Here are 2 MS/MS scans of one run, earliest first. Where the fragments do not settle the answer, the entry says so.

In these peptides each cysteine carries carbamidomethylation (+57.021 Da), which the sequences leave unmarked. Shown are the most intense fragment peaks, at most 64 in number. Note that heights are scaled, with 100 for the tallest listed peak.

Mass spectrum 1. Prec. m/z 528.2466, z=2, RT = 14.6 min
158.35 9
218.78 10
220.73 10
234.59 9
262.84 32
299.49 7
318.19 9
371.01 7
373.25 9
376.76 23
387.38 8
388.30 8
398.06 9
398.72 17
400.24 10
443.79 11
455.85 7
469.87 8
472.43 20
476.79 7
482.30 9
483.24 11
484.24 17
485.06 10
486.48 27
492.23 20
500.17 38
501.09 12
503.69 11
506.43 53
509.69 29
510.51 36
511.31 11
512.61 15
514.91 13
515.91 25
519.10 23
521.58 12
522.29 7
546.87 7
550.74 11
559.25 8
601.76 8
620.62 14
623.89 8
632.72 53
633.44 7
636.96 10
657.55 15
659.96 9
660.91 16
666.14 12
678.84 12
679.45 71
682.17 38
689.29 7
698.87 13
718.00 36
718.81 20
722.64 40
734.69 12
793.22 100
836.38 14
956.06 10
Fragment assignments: no assignments
Best hit: unassigned
Precursor neutral mass: 1054.479 Da

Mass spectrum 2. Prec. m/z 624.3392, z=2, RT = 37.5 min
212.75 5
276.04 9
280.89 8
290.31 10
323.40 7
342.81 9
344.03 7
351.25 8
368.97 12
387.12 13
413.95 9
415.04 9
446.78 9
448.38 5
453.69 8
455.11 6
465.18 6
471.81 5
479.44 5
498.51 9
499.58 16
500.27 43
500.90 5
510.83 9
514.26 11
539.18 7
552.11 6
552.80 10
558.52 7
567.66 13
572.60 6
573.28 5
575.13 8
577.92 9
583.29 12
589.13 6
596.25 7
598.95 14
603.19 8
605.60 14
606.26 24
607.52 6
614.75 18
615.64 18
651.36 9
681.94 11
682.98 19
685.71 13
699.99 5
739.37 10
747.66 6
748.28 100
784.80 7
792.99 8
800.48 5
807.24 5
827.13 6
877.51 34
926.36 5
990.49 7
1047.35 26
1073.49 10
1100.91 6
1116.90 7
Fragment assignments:
- y2+ +DR, 290.31
- y5+ +FTI, 651.36
- y6+ +P, 748.28
- y7+ +E, 877.51
- y8+ +L, 990.49
- y9+ +G, 1047.35
- b5+, 500.27
- b10+, 1073.49
- prec-H2O++, 615.64
Best hit: LSGLEPFTIDR
Confidence: 99%
Bonds covered: 7 of 10 | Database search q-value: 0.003 | Precursor neutral mass: 1246.664 Da

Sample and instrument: The peptides result from digestion with trypsin. Fragment spectra were generated by CID and measured on LTQ Orbitrap. The fragment scans are low resolution (about ±0.5 m/z).